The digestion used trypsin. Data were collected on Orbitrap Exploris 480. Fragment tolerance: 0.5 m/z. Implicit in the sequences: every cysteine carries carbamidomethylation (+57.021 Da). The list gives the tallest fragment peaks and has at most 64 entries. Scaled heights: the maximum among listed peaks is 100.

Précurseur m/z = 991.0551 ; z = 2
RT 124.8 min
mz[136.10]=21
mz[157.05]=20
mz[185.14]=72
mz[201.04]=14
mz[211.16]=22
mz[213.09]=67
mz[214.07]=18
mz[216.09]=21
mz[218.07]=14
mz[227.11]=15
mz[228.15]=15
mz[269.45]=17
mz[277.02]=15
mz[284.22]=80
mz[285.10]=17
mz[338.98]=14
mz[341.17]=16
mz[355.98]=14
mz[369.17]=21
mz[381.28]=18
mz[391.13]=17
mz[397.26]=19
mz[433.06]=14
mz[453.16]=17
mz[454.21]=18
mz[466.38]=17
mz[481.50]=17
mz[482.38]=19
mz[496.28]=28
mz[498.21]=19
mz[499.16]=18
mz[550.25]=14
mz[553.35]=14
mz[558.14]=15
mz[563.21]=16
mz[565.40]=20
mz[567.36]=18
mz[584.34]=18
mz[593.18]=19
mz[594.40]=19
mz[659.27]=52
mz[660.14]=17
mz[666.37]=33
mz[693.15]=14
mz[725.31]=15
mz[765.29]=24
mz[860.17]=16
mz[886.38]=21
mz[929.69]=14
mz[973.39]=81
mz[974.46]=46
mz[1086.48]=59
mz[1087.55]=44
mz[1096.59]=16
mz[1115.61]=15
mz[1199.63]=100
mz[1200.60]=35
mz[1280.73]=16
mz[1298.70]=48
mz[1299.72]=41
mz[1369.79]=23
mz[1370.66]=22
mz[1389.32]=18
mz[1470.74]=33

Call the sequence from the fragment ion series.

Precursor at m/z 991.0551 and 2+, hence neutral mass 1980.096 Da.

y series from the C-terminal end, starting value H2O + H+ (19.018):
y2 218.07: +199.05 = possibly A + K/Q (order not shown)
y3 381.28: +163.21 = Y
y4 496.28: +115.00 = D
y5 659.27: +162.99 = Y
y7 886.38: +227.11 = possibly A + R, or K/Q + V, or L/I + N (order not shown)
y8 973.39: +87.01 = S
y9 1086.48: +113.09 = L/I
y10 1199.63: +113.15 = L/I
y11 1298.70: +99.07 = V
y12 1369.79: +71.09 = A
y13 1470.74: +100.95 = T
From the end of the y ladder to the whole peptide (MH+): 510.36 = a gap, not read here

Here is the b series, read from the N-terminus and starting from a proton (1.007):
b2 213.09: +212.08 = possibly D + P, or L/I + V (order not shown)
b3 284.22: +71.13 = A
b4 397.26: +113.04 = L/I

Joining the ladders at b 397.26 and y 1470.74: 114.11 = N

Reading, N- to C-terminus: [gap 212.08]ALNTAVLLS[gap 227.11]YDY[gap 199.05] (unresolved stretches are given as masses). L stands for leucine or isoleucine, which have the same mass.

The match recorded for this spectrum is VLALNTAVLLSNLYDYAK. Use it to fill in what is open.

- VL: calculated 212.152, observed 212.08
- NL: calculated 227.127, observed 227.11
- AK: calculated 199.132, observed 199.05
Whole peptide: calculated 1980.093 Da, measured 1980.096.

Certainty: 99%
Fragment ions:
  136.10 imm(Y)
  185.14 a2
  201.04 y2-NH3
  213.09 b2
  218.07 y2
  284.22 b3
  369.17 a4
  381.28 y3
  397.26 b4
  496.28 y4
  584.34 a6
  659.27 y5
  660.14 y5 isotope
  666.37 b7-NH3
  886.38 y7
  973.39 y8
  974.46 y8 isotope
  1086.48 y9
  1087.55 y9 isotope
  1199.63 y10
  1200.60 y10 isotope
  1298.70 y11
  1299.72 y11 isotope
  1369.79 y12
  1370.66 y12 isotope
  1470.74 y13